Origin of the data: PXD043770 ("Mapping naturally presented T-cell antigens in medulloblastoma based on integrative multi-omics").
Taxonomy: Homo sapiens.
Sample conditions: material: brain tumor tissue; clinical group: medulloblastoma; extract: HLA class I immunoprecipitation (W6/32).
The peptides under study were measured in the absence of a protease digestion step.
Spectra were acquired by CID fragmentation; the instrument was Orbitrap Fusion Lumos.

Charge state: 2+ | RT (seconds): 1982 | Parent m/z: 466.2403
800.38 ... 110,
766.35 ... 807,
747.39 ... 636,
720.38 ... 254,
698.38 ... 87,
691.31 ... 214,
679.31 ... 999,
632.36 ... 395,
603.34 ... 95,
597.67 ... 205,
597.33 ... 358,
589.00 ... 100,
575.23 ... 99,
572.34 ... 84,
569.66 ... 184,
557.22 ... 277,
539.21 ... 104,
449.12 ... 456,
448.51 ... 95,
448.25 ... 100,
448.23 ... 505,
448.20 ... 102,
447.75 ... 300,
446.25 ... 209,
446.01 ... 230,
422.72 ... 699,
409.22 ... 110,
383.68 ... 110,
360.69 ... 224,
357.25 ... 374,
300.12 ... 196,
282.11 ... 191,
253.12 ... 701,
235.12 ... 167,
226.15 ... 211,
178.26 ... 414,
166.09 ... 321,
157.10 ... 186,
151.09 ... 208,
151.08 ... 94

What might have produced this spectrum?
{"SPDSSTPKL": "almost certain, 99%"}

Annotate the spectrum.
{"a2": 157.10, "b3-18": 282.11, "b3": 300.12, "y3": 357.25, "y8(2+)": 422.72, "b6-18": 557.22, "b6": 575.23, "y6": 632.36, "y7": 747.39, "b8": 800.38}